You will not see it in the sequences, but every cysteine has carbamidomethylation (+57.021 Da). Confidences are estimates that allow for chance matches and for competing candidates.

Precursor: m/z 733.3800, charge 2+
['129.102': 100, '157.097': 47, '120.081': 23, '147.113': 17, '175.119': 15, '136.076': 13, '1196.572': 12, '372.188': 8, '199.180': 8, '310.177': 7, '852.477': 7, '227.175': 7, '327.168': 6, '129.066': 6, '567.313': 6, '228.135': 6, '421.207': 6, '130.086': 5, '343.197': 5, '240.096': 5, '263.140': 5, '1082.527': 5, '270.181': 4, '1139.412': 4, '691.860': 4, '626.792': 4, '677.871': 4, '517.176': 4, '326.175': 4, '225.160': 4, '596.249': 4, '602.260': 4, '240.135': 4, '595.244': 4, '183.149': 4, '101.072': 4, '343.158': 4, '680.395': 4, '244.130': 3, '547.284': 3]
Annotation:
147.113 y1
310.177 y2
567.313 y4
680.395 y5
852.477 y7
1082.527 y9
1196.572 y10
157.097 b1
270.181 b2
130.086 y1-NH3
421.207 y3-H2O
129.102 a1
228.135 internal LN
343.158 internal LND
136.076 imm Y
Likeliest peptide: [Carbamyl]-ILNDDTALKEYK (0.99)
Molecular formula: C64H104N16O23
Share of listed intensity explained: 63%
Residues whose order the peaks leave open: T6-A7, K9-E10

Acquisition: This one is from Homo sapiens. Sample conditions: material: lung tissue; clinical group: lung squamous cell carcinoma tumor; method: label-free LC-MS/MS, Q Exactive, basic reversed-phase fractionation; fraction: bRPLC fraction 09. Enzymatic digestion was performed using trypsin. Tandem mass spectra were obtained by HCD.